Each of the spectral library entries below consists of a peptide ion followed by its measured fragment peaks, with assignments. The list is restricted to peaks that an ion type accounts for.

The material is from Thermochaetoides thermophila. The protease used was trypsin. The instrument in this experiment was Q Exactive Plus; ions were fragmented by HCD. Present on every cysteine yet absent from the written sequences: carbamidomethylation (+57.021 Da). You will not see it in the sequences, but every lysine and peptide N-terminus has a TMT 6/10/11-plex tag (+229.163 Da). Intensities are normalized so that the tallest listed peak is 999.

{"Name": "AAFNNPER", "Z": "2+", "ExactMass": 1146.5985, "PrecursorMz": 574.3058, "mz_values": [112.0866,120.0805,158.0920,175.1185,199.1071,227.1022,230.1696,273.2115,287.1344,301.2064,344.2497,372.2433,384.1867,401.2133,491.3191,498.2289,515.2551,519.3112,565.3001,565.7950,605.3597,612.2708,629.2995,633.3548,719.4030,730.3695,747.3977,776.3685,844.4500,847.4037,945.4974,956.4646,973.4917], "intensity_values": [56,37,97,942,49,138,621,155,35,287,63,281,465,201,57,134,58,239,67,165,72,61,96,627,209,138,999,198,57,437,183,57,396], "ion": ["imm(R-NH3)","imm(F)","y1-NH3","y1","int PE-CO","int PE","cleaved tag","a1","y2-NH3","b1","a2","b2","y3-NH3","y3","a3","y4-NH3","y4","b3","precursor-H2O++","precursor-NH3++","a4","y5-NH3","y5","b4","a5","b5-NH3","b5","y6","b6","y7","a7","b7-NH3","b7"]}
Est. probability: 99%

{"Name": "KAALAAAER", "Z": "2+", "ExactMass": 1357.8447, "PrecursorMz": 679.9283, "mz_values": [158.0921,175.1185,230.1696,287.1346,304.1616,358.1724,375.1986,421.7963,446.2358,457.3152,492.8329,517.2718,528.3514,559.4330,587.4264,592.8722,630.3564,658.4632,670.9221,671.4164,701.3937,729.5025,772.4302,842.5857,913.6256,984.6587,1055.6989,1156.7419,1184.7369], "intensity_values": [47,544,311,32,31,37,38,76,43,117,204,39,180,33,150,238,35,45,186,999,59,87,226,108,144,140,132,69,465], "ion": ["y1-NH3","y1","cleaved tag","y2-NH3","y2","y3-NH3","y3","b4++","y4","b5++","b6++","y5","b7++","a1","b1","b8++","y6","b2","precursor-H2O++","precursor-NH3++","y7","b3","y8","b4","b5","b6","b7","a8","b8"]}
Est. probability: 99%